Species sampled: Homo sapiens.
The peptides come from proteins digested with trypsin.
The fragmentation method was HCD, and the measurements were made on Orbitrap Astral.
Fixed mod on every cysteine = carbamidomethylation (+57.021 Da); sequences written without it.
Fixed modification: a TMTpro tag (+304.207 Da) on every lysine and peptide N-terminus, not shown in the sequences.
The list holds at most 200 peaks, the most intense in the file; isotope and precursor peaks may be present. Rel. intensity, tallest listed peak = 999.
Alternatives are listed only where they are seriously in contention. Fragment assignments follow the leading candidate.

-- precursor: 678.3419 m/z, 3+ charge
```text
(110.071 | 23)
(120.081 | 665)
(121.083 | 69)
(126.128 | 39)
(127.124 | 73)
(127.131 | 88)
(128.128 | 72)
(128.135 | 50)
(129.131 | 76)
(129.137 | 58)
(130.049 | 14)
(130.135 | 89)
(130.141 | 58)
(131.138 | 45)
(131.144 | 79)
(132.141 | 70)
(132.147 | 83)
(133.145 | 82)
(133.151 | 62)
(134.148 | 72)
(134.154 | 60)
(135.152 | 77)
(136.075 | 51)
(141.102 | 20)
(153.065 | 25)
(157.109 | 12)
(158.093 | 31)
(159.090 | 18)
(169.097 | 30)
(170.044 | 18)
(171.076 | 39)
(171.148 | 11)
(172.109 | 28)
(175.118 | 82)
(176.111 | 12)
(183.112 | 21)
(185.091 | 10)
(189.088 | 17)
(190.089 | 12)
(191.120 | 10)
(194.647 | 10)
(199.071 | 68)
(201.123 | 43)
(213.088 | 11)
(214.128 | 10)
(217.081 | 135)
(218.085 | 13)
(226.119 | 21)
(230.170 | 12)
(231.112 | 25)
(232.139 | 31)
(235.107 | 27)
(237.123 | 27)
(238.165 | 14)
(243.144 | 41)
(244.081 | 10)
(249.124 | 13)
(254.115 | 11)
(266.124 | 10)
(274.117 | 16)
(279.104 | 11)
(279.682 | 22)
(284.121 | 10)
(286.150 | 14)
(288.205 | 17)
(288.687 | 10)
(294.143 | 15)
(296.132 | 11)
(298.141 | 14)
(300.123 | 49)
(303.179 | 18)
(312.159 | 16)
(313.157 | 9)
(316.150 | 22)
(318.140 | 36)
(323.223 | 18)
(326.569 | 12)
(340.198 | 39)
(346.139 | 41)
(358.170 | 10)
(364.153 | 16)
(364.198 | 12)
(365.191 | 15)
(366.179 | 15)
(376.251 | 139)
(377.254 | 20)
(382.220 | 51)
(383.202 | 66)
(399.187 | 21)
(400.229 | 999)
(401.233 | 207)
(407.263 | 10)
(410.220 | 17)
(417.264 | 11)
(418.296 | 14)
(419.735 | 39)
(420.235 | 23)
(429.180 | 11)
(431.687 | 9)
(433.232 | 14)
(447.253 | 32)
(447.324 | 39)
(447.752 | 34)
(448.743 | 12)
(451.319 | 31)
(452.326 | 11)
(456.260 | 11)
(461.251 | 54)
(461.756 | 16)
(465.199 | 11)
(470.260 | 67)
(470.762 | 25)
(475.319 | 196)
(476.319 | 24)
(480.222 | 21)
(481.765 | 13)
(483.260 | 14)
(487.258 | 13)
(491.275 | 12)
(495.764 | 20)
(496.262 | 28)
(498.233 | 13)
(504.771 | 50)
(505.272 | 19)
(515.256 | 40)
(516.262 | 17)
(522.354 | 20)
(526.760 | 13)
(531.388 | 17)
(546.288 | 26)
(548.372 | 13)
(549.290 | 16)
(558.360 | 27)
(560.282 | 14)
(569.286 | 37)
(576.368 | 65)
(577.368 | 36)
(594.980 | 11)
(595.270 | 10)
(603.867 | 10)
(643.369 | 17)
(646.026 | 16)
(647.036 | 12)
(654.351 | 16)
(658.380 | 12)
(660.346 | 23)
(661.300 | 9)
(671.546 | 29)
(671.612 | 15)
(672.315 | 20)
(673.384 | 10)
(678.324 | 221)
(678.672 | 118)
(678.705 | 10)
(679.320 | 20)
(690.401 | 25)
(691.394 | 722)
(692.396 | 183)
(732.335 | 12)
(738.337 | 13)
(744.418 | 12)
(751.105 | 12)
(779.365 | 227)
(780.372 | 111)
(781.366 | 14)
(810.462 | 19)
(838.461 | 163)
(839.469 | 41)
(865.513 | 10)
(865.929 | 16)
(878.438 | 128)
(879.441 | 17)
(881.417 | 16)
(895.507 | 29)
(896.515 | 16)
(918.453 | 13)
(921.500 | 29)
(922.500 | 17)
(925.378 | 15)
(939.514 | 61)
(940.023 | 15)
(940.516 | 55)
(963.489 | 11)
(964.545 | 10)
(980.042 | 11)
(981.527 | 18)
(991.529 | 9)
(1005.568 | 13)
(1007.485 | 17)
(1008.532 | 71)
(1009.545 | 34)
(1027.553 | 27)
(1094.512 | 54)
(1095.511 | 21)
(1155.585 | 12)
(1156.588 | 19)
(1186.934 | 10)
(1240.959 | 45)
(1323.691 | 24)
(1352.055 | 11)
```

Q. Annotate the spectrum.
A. 400.229 -> y4, 691.394 -> b4, 120.081 -> immonium F, 779.365 -> y7, 401.233 -> y4 M+1, 475.319 -> b2, 692.396 -> b4 M+1, 838.461 -> b5, 376.251 -> b1, 217.081 -> internal TD, 878.438 -> y8, 780.372 -> y7 M+1, 130.135 -> reporter ion, 127.131 -> reporter ion, 132.147 -> reporter ion, 175.118 -> y1, 133.145 -> reporter ion, 131.144 -> reporter ion, 135.152 -> reporter ion, 129.131 -> reporter ion, 127.124 -> reporter ion, 134.148 -> reporter ion, 128.128 -> reporter ion, 1008.532 -> b7-H2O, 132.141 -> reporter ion, 121.083 -> immonium F M+1, 199.071 -> internal TD-H2O, 383.202 -> y4-NH3, 576.368 -> b3, 133.151 -> reporter ion, 939.514 -> b6, 134.154 -> reporter ion, 129.137 -> reporter ion, 130.141 -> reporter ion, 940.516 -> b6 M+1, 1094.512 -> y10, 136.075 -> immonium Y, 382.220 -> y4-H2O, 128.135 -> reporter ion, 131.138 -> reporter ion, 201.123 -> internal VT, 839.469 -> b5 M+1, 515.256 -> y5, 126.128 -> reporter ion, 171.076 -> internal TS-H2O, 447.324 -> a2, 577.368 -> b3 M+1, 1009.545 -> b7-H2O M+1, 158.093 -> y1-NH3, 232.139 -> y2, 169.097 -> internal PA, 921.500 -> b6-H2O, 558.360 -> b3-H2O, 476.319 -> b2 M+1, 316.150 -> internal VTD, 1095.511 -> y10 M+1, 226.119 -> internal PAG, 183.112 -> internal VT-H2O, 141.102 -> internal PA-CO, 377.254 -> b1 M+1, 810.462 -> a5, 303.179 -> y3, 189.088 -> internal TS, 1007.485 -> y9, 879.441 -> y8 M+1, 516.262 -> y5 M+1, 922.500 -> b6-H2O M+1, 298.141 -> internal VTD-H2O, 286.150 -> y3-NH3, 498.233 -> y5-NH3, 249.124 -> y5-H2O++, 218.085 -> internal TD M+1, 548.372 -> a3, 1155.585 -> b8, 157.109 -> y1-H2O, 213.088 -> internal DP, 465.199 -> internal TDFT, 185.091 -> internal DP-CO, 284.121 -> internal DPA, 214.128 -> y2-H2O, 673.384 -> b4-H2O, 661.300 -> y6-NH3

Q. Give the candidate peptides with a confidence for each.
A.
  AVTDFTSEVTYDPAGR, probability 0.99

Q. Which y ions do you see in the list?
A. y1, y2, y3, y4, y5, y7, y8, y9 and y10.